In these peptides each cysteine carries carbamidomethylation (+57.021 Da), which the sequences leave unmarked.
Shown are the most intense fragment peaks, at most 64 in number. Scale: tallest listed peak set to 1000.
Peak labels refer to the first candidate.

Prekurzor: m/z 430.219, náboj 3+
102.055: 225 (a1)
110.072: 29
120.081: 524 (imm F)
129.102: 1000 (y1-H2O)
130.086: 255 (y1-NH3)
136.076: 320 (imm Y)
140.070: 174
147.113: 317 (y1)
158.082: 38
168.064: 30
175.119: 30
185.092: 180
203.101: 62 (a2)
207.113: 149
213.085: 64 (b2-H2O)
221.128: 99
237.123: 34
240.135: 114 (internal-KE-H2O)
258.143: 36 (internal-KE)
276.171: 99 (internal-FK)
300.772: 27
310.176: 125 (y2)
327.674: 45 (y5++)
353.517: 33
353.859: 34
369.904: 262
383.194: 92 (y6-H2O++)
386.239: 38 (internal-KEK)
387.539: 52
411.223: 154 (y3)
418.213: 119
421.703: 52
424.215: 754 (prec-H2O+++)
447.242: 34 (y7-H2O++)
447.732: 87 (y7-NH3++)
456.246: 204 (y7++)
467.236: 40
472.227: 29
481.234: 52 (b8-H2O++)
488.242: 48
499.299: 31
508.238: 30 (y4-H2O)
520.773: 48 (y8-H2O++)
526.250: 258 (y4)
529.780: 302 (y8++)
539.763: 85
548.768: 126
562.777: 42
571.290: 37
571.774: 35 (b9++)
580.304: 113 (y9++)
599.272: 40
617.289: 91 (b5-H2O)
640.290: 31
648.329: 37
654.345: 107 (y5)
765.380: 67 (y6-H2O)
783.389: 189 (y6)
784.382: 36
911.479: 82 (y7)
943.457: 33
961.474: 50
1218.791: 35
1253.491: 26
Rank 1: ETFKEKDTYK, probability 99%
PTMs: none
Molecular formula: C58H89N13O20
Intensity explained: 74%
Taxon: Homo sapiens
Precursor neutral mass: 1287.635 Da

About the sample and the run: Sample from Homo sapiens. The protease here was trypsin. Fragmentation method: HCD.